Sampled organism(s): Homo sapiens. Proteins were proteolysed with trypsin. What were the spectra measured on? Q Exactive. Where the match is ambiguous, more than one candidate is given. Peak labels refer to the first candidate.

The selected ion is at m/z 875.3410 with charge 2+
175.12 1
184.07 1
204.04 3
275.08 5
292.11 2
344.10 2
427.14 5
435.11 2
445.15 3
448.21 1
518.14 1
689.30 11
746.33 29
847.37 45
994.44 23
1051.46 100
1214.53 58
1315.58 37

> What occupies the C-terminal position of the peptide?
Arginine, symbol R.

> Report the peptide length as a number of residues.
The peptide is 14 residues long.

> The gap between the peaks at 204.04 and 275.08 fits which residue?
Between the peaks lies a gap of 71.04, matching alanine (A), for which the residue mass is 71.04.

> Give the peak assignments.
- y1, 175.12
- b1, 204.04
- b2, 275.08
- b3, 435.11
- b4-H2O, 518.14
- y5, 689.30
- y6, 746.33
- y7, 847.37
- y8, 994.44
- y9, 1051.46
- y10, 1214.53
- y11, 1315.58

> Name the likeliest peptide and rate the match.
  [Carbamyl]-C[Carbamidomethyl]AC[Carbamidomethyl]TYGFTGPQC[Carbamidomethyl]ER	very likely, 90%

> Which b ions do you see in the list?
b1, b2 and b3.

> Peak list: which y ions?
y1, y5, y6, y7, y8, y9, y10 and y11.

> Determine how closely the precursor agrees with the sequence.
The theoretical value, m/z 875.3425, yields a relative error of -1.8 ppm.